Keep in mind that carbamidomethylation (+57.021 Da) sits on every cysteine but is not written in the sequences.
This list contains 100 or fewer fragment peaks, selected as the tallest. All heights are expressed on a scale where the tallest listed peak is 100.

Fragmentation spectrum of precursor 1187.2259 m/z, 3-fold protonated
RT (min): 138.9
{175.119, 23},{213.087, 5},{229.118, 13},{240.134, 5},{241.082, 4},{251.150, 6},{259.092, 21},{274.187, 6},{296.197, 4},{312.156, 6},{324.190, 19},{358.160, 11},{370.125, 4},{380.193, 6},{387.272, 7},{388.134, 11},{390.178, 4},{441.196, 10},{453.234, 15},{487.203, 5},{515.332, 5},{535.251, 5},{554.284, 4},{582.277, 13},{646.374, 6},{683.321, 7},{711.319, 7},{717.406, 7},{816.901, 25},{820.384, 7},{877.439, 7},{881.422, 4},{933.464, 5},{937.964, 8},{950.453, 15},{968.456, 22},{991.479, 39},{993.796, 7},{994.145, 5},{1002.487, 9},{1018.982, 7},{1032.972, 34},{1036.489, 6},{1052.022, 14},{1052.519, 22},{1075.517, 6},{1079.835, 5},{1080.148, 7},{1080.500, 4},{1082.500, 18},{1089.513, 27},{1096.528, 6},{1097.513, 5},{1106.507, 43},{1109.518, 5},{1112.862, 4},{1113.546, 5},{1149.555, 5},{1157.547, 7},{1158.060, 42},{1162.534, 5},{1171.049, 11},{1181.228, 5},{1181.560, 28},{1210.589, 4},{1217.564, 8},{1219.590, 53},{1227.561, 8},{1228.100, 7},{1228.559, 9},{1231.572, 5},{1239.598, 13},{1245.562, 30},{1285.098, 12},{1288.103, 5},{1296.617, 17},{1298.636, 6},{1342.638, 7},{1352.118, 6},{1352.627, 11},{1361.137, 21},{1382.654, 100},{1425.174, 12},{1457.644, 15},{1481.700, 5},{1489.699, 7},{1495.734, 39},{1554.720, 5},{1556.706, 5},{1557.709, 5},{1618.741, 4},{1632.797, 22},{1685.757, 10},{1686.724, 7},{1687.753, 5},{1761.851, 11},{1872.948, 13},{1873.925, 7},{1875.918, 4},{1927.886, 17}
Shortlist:
- [Gln->pyro-Glu]-QIVEEEKENYPDVELEHLYIDNCAMQLVR (prob. 0.99)
PTMs: cyclisation to pyroglutamate on the N-terminus; Formula: C155H239N39O53S2; Error: -2.5 ppm; Matched intensity: 86%; Bond coverage: 25 of 28; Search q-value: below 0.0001
Annotated peaks: y1 (175.119) | internal PD (213.087) | internal VE (229.118) | internal EE-H2O (241.082) | internal HL (251.150) | internal EE (259.092) | y2 (274.187) | a3 (296.197) | internal PDV (312.156) | b3 (324.190) | internal VEE (358.160) | internal EEE-H2O (370.125) | internal LEH (380.193) | y3 (387.272) | internal EEE (388.134) | internal PDVE (441.196) | b4 (453.234) | internal VEEE (487.203) | y4 (515.332) | internal KENY (535.251) | a5 (554.284) | b5 (582.277) | y5 (646.374) | y11-NH3 2+ (683.321) | b6 (711.319) | y6 (717.406) | y13 2+ (816.901) | y7 (877.439) | y14 2+ (881.422) | y15 2+ (937.964) | b8-H2O (950.453) | b8 (968.456) | y8 (991.479) | y16 2+ (1002.487) | b17 2+ (1032.972) | y17 2+ (1052.022) | y17 2+ 13C (1052.519) | b18-H2O 2+ (1080.500) | b9 (1082.500) | b18 2+ (1089.513) | y9 (1106.507) | y19-NH3 2+ (1149.555) | y19 2+ (1158.060) | b19-NH3 2+ (1162.534) | b19 2+ (1171.049) | precursor-H2O 3+ (1181.228) | precursor-NH3 3+ (1181.560) | a10 (1217.564) | y10 (1219.590) | b10-H2O (1227.561) | b10-H2O 13C (1228.559) | y20 2+ (1239.598) | b10 (1245.562) | b21 2+ (1285.098) | y21-NH3 2+ (1288.103) | y21 2+ (1296.617) | y22-H2O 2+ (1352.118) | y22-NH3 2+ (1352.627) | y22 2+ (1361.137) | y11 (1382.654) | y23 2+ (1425.174) | b12 (1457.644) | y24 2+ (1489.699) | y12 (1495.734) | b13 (1556.706) | b13 13C (1557.709) | y26 2+ (1618.741) | y13 (1632.797) | b14 (1685.757) | y14 (1761.851) | b16 (1927.886)

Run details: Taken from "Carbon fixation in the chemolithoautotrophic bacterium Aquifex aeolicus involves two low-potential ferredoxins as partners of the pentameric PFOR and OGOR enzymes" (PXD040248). The sample originates from Aquifex aeolicus. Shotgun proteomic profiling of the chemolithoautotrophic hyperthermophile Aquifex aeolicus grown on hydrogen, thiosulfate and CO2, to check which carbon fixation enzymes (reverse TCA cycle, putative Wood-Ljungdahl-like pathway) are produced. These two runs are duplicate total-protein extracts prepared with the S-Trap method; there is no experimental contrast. Sample details: strain: VF5; material: cells; medium: SME mineral medium with thiosulfate under H2/CO2; time: late exponential phase; extract: total protein extract (5% SDS), S-Trap digestion. Proteolytic enzyme: trypsin. Mass spectrometer Q Exactive, fragmentation HCD.